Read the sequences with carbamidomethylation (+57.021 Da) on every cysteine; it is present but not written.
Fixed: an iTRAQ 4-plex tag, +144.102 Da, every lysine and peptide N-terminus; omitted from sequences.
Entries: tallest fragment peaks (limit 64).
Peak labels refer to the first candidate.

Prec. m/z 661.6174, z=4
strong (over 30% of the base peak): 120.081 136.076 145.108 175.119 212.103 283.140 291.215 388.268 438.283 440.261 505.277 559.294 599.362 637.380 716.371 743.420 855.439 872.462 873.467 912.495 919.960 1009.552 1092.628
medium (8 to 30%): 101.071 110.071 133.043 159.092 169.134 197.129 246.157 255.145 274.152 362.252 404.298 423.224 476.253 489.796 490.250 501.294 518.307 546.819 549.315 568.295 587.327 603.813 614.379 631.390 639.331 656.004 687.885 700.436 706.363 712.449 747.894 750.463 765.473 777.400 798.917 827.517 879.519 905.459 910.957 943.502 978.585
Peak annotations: 110.071 [Imm-H], 120.081 [Imm-F], 145.108 [intact tag], 175.119 [y1], 255.145 [y2-NH3], 283.140 [int PNA], 423.224 [int PPVE], 440.261 [y4], 489.796 [b8++], 505.277 [y9++], 546.819 [b9++], 587.327 [y5], 687.885 [b12++], 716.371 [y6], 765.473 [b6], 879.519 [b7], 912.495 [y8], 978.585 [b8], 1009.552 [y9], 1092.628 [b9]
Ranking:
1) VHLTGINVNPNALFPPVEFPAPR [very strong]
Molecular formula: C121[13C]3H191N32[15N]O31; Theoretical neutral mass: 2642.4455 Da; Precursor mass error: -1.9 ppm; Taxon: Mus musculus; Observed mass: 2642.440 Da

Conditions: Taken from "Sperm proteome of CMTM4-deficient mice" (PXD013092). Taxon: Mus musculus. Pooled sperm proteins reduced with DTT, alkylated with iodoacetamide, trypsin digested overnight, iTRAQ labelled; analysed on a Q Exactive. Sample conditions: material: sperm; itraq mix: Cmtm4 knockout and wild type. Enzyme used for proteolysis: trypsin. Tandem mass spectra were obtained on Q Exactive.